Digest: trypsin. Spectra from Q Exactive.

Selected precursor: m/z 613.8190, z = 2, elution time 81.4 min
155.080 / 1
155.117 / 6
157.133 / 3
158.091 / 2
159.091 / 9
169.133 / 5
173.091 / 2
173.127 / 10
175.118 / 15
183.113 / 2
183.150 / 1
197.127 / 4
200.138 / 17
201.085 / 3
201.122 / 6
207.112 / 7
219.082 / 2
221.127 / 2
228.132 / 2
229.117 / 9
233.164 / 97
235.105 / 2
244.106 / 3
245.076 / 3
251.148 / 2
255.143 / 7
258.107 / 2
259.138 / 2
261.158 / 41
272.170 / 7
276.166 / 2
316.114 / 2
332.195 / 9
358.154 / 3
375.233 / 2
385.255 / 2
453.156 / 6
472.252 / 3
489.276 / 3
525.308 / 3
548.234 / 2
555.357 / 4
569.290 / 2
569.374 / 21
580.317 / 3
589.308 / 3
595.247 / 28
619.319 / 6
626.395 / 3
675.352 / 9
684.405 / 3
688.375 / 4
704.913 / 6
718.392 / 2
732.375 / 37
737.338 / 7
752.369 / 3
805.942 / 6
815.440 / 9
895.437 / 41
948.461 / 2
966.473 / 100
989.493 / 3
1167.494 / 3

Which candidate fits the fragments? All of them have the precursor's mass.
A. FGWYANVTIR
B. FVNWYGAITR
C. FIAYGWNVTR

C

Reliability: firm, 99%
Annotation:
| m/z | ion |
|---|---|
| 158.09 | y1-NH3 |
| 159.09 | imm(W) |
| 173.13 | internal VT-CO |
| 175.12 | y1 |
| 183.11 | internal VT-H2O |
| 201.12 | internal VT |
| 207.11 | internal AY-CO |
| 233.16 | a2 |
| 235.11 | internal AY |
| 244.11 | internal GW |
| 259.14 | y2-NH3 |
| 261.16 | b2 |
| 276.17 | y2 |
| 332.20 | b3 |
| 375.23 | y3 |
| 472.25 | y4-NH3 |
| 489.28 | y4 |
| 675.35 | y5 |
| 732.38 | y6 |
| 895.44 | y7 |
| 948.46 | y8-H2O |
| 966.47 | y8 |